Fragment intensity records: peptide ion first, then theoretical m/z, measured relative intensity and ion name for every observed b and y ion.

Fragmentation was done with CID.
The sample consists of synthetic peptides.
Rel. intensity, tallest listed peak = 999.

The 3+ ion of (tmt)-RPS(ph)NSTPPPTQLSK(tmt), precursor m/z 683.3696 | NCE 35
288.6996 [20] [y3++],
376.2757 [50] [y1],
382.6863 [40] [b4++],
386.2713 [130] [b1],
426.2023 [20] [b5++],
451.7791 [50] [y6++],
463.3078 [150] [y2],
476.7262 [20] [b6++],
500.3055 [130] [y7++],
525.2526 [30] [b7++],
548.8318 [999] [y8++],
573.7789 [20] [b8++],
576.3918 [100] [y3],
599.3557 [50] [y9++],
622.3053 [10] [b9++],
642.8717 [40] [y10++],
672.8292 [30] [b10++],
704.4504 [50] [y4],
736.8585 [20] [b11++],
764.3654 [50] [b4],
783.3923 [30] [y12++],
793.4005 [70] [b12++],
805.4981 [40] [y5],
831.9187 [120] [y13++],
836.9165 [50] [b13++],
851.3974 [20] [b5],
902.5508 [130] [y6],
952.4451 [180] [b6],
999.6036 [90] [y7],
1096.6564 [220] [y8],
1197.7041 [20] [y9]

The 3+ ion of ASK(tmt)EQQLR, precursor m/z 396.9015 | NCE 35
144.6051 [30] [y2++],
159.0764 [120] [b2],
175.1190 [310] [y1],
208.6344 [20] [y3++],
258.6708 [90] [b3++],
272.6637 [100] [y4++],
288.2030 [210] [y2],
323.1921 [200] [b4++],
337.1850 [80] [y5++],
387.2214 [539] [b5++],
416.2616 [500] [y3],
451.2507 [110] [b6++],
507.7927 [430] [b7++],
515.8140 [759] [y6++],
516.3343 [999] [b3],
544.3202 [290] [y4],
559.3300 [230] [y7++],
645.3769 [50] [b4],
673.3628 [150] [y5]

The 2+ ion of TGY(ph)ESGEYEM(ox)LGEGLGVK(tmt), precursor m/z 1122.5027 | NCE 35
376.2757 [659] [y1],
402.1061 [110] [b3],
475.3441 [160] [y2],
531.1487 [490] [b4],
532.3656 [859] [y3],
574.8310 [210] [y9++],
618.1807 [100] [b5],
639.3523 [70] [y10++],
645.4497 [130] [y4],
675.2021 [190] [b6],
702.4711 [649] [y5],
720.8839 [140] [y11++],
785.4052 [110] [y12++],
804.2448 [290] [b7],
813.9160 [290] [y13++],
831.5137 [340] [y6],
857.4319 [190] [y14++],
888.5352 [999] [y7],
921.9532 [160] [y15++],
967.3081 [430] [b8],
1001.6193 [380] [y8],
1043.4681 [749] [y16++],
1071.9789 [330] [y17++],
1096.3507 [629] [b9],
1148.6547 [330] [y9],
1243.3861 [140] [b10],
1277.6973 [350] [y10],
1356.4701 [280] [b11],
1413.4916 [80] [b12],
1440.7606 [380] [y11],
1542.5342 [290] [b13],
1569.8032 [90] [y12],
1599.5557 [30] [b14],
1626.8246 [100] [y13],
1712.6398 [200] [b15],
1713.8567 [180] [y14],
1769.6611 [110] [b16],
1842.8993 [60] [y15],
1868.7296 [290] [b17]